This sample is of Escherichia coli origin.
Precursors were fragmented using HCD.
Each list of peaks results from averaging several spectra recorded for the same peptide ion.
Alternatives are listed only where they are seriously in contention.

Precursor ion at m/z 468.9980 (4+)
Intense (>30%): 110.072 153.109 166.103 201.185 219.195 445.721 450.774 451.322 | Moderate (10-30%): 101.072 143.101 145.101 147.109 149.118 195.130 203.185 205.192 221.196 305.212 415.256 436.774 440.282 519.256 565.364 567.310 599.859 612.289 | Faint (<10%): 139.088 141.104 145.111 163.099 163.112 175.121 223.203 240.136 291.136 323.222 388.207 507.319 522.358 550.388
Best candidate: (itraq8)-FDAHDFADQAK(itraq8) (prob. 99%)
Calculated monoisotopic mass: 1871.9627 Da; Intensity explained: 41%; Bonds covered: 7 of 10; Protein: UDP-N-acetylmuramoyl-tripeptide--D-alanyl-D-alanine ligase (murF, P11880); Protein's organism: Escherichia coli; Residues the ladder does not order: F1-D2, A3-H4, A7-D8
Explained peaks: [(101.072, "immonium Q"), (110.072, "immonium H"), (305.212, "tag ion"), (388.207, "b4 2+"), (445.721, "b5 2+"), (451.322, "y1"), (519.256, "b6 2+"), (522.358, "y2"), (567.310, "b2"), (612.289, "b8 2+")]